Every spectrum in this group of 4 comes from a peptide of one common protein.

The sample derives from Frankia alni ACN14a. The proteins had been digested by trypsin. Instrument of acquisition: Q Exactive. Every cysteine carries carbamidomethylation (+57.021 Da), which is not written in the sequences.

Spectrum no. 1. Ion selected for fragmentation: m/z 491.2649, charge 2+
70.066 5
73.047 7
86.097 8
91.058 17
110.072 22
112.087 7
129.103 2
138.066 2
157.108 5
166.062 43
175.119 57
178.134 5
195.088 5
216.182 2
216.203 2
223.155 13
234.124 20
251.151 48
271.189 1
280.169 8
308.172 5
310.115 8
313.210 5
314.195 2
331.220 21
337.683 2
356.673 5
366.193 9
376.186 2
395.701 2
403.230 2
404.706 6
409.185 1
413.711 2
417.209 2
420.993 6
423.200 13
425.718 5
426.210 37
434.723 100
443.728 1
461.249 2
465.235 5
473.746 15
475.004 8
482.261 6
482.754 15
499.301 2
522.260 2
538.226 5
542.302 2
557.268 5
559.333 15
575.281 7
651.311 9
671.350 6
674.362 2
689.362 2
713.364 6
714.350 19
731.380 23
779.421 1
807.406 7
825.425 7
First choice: IHGDVERR
Posterior probability: 99%
Interpreted peaks: 86.097: imm(L/I), 110.072: imm(H), 112.087: imm(R-NH3), 157.108: y1-H2O, 175.119: y1, 195.088: internal HG, 223.155: a2, 251.151: b2, 280.169: y4²⁺, 308.172: b3, 310.115: internal HGD, 313.210: y2-H2O, 314.195: y2-NH3, 331.220: y2, 337.683: y5²⁺, 366.193: y6²⁺, 409.185: internal HGDV, 423.200: b4, 425.718: y7-H2O²⁺, 426.210: y7-NH3²⁺, 434.723: y7²⁺, 482.261: p-H2O²⁺, 482.754: p-NH3²⁺, 542.302: y4-NH3, 559.333: y4, 651.311: b6, 674.362: y5, 713.364: y6-H2O, 714.350: y6-NH3, 731.380: y6, 779.421: a7, 807.406: b7

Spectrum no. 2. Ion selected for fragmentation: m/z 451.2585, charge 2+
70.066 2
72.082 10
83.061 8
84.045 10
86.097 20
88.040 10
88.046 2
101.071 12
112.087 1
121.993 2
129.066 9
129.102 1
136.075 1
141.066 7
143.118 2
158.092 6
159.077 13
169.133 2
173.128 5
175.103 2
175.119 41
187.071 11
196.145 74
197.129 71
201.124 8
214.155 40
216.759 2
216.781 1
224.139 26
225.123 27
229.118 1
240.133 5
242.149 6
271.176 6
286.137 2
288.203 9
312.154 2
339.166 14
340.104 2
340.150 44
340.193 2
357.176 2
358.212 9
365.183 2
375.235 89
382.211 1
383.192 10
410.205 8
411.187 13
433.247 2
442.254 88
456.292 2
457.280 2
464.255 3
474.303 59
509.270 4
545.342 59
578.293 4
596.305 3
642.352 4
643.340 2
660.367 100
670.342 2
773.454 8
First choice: QLDAVSLR
Posterior probability: 99%
Interpreted peaks: 72.082: imm(V), 84.045: imm(Q-NH3), 86.097: imm(L/I), 88.040: imm(D), 101.071: a1, 112.087: imm(R-NH3), 158.092: y1-NH3, 159.077: internal DA-CO, 173.128: internal SL-CO, 175.119: y1, 187.071: internal DA, 201.124: internal SL, 214.155: a2, 224.139: b2-H2O, 225.123: b2-NH3, 229.118: internal LD, 242.149: b2, 271.176: y2-NH3, 286.137: internal DAV, 288.203: y2, 339.166: b3-H2O, 340.150: b3-NH3, 357.176: b3, 358.212: y3-NH3, 375.235: y3, 410.205: b4-H2O, 411.187: b4-NH3, 442.254: p-H2O²⁺, 456.292: y4-H2O, 457.280: y4-NH3, 474.303: y4, 509.270: b5-H2O, 545.342: y5, 596.305: b6-H2O, 642.352: y6-H2O, 643.340: y6-NH3, 660.367: y6, 773.454: y7

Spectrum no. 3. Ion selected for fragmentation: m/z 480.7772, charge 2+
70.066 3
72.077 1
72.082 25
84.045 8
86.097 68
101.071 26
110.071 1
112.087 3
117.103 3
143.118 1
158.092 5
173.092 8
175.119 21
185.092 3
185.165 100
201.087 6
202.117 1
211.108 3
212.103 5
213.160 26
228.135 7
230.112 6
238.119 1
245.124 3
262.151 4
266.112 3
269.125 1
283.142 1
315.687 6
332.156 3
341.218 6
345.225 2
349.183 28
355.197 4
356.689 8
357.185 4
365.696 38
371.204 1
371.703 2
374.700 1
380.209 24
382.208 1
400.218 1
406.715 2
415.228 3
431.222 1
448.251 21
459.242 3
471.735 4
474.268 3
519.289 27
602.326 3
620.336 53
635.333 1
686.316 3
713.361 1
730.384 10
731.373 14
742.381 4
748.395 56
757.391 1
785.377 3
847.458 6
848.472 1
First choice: IVQTAVSSR
Posterior probability: 99%
Interpreted peaks: 72.082: imm(V), 84.045: imm(Q-NH3), 86.097: imm(L/I), 101.071: imm(Q), 112.087: imm(R-NH3), 158.092: y1-NH3, 173.092: internal TA, 175.119: y1, 185.165: a2, 202.117: internal QT-CO, 212.103: internal QT-H2O, 213.160: b2, 228.135: internal VQ, 230.112: internal QT, 245.124: y2-NH3, 262.151: y2, 332.156: y3-NH3, 341.218: b3, 349.183: y3, 365.696: y7-H2O²⁺, 374.700: y7²⁺, 400.218: internal VQTA, 415.228: y8-H2O²⁺, 431.222: y4-NH3, 448.251: y4, 519.289: y5, 602.326: y6-H2O, 620.336: y6, 730.384: y7-H2O, 731.373: y7-NH3, 748.395: y7, 847.458: y8

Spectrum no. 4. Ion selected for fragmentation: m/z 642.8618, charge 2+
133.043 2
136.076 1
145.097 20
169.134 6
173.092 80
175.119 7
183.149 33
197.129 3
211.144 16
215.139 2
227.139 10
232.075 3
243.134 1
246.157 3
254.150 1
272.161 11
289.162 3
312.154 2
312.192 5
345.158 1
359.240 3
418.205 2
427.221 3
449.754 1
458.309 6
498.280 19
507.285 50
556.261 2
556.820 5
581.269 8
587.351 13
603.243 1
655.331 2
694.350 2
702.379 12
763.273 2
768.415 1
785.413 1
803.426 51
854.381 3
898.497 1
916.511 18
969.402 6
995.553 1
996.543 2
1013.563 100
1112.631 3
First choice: TAVPLTDEVIAR
Posterior probability: 99%
Interpreted peaks: 145.097: a2, 169.134: internal VP-CO, 173.092: b2, 175.119: y1, 183.149: internal PL-CO, 197.129: internal VP, 211.144: internal PL, 215.139: internal LT, 246.157: y2, 254.150: b3-H2O, 272.161: b3, 312.192: internal PLT, 359.240: y3, 427.221: internal PLTD, 449.754: y8-H2O²⁺, 458.309: y4, 498.280: y9-H2O²⁺, 507.285: y9²⁺, 556.261: internal PLTDE, 556.820: y10²⁺, 587.351: y5, 655.331: internal PLTDEV, 702.379: y6, 785.413: y7-H2O, 803.426: y7, 898.497: y8-H2O, 916.511: y8, 995.553: y9-H2O, 996.543: y9-NH3, 1013.563: y9, 1112.631: y10

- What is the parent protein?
  ATP synthase subunit delta (atpH, Q0RDB1).

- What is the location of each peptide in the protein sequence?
  QLDAVSLR (78-85), IVQTAVSSR (86-94), IHGDVERR (185-192), TAVPLTDEVIAR (213-224).

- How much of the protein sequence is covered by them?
  Coverage: 37 of 277 residues, 13%.